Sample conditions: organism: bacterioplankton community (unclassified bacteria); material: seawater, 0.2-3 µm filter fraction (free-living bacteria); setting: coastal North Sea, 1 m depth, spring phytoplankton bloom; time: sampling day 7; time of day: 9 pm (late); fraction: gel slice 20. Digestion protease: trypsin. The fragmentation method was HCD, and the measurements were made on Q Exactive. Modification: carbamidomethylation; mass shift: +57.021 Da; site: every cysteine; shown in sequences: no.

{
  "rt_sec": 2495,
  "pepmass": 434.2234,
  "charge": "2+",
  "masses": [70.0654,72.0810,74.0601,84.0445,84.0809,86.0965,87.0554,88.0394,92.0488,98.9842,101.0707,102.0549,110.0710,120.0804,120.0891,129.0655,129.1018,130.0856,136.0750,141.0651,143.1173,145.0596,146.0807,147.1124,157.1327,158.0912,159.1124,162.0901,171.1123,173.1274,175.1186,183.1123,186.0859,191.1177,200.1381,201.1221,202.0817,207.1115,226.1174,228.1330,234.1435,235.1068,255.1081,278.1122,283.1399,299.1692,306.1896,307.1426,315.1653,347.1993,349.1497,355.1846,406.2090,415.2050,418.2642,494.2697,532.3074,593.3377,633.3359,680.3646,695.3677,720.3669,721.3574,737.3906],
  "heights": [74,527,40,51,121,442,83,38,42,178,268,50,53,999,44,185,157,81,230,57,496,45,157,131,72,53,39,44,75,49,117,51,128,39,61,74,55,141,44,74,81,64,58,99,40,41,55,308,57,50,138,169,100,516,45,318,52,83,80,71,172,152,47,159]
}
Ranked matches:
#1 FSNLVCK, probability 0.95
Modifications: only the fixed ones; Elemental formula: C38H62N10O11S; Theoretical neutral mass: 866.4320 Da; Mass error: +0.3 ppm; Intensity explained: 42%; Precursor neutral mass: 866.432 Da; Order taken from the database: none
Peaks accounted for:
ion	m/z
y1	147.11
y2	307.14
y3	406.21
y5	633.34
y6	720.37
b2	235.11
b3	349.15
y1-H2O	129.10
y1-NH3	130.09
a2	207.11
SNL internal	315.17
imm. V	72.08
imm. K-NH3	84.08
imm. L/I	86.10
imm. N	87.06
imm. F	120.08